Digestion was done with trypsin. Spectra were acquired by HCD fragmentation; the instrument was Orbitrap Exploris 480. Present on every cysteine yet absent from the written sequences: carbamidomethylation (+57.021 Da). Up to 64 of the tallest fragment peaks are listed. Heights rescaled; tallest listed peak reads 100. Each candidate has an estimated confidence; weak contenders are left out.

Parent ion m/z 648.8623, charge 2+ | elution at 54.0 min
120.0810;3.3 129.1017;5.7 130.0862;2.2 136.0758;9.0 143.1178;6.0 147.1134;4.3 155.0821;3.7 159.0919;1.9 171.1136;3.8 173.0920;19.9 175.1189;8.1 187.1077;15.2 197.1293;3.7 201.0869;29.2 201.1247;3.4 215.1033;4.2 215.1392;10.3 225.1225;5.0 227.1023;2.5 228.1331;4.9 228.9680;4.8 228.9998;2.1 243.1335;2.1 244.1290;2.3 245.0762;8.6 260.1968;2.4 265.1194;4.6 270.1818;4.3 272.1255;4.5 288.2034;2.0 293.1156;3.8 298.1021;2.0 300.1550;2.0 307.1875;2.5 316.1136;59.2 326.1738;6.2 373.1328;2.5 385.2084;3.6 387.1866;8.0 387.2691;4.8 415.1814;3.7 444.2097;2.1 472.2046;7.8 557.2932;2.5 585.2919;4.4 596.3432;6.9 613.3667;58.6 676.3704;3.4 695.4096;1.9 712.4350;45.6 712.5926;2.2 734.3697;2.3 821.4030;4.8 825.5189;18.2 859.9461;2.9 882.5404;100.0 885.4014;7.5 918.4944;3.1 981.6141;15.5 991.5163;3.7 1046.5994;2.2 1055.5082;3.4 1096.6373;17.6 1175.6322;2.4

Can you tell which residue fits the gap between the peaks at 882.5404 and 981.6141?
Spacing 99.0737 -> valine (V), residue mass 99.0684.

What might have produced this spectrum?
AEDVGIVPEVIR, probability 99%

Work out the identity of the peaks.
143.1178 is internal GI-CO; 171.1136 is internal GI; 173.0920 is a2; 175.1189 is y1; 187.1077 is internal DV-CO; 197.1293 is internal VP; 201.0869 is b2; 215.1033 is internal DV; 227.1023 is internal PE; 245.0762 is internal ED; 270.1818 is internal VGI; 272.1255 is internal DVG; 288.2034 is y2; 298.1021 is b3-H2O; 316.1136 is b3; 326.1738 is internal VPE; 385.2084 is internal DVGI; 387.1866 is a4; 387.2691 is y3; 415.1814 is b4; 444.2097 is a5; 472.2046 is b5; 557.2932 is a6; 585.2919 is b6; 596.3432 is y5-NH3; 613.3667 is y5; 695.4096 is y6-NH3; 712.4350 is y6; 825.5189 is y7; 882.5404 is y8; 981.6141 is y9; 991.5163 is b10-H2O; 1096.6373 is y10

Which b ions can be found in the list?
b2, b3, b4, b5 and b6.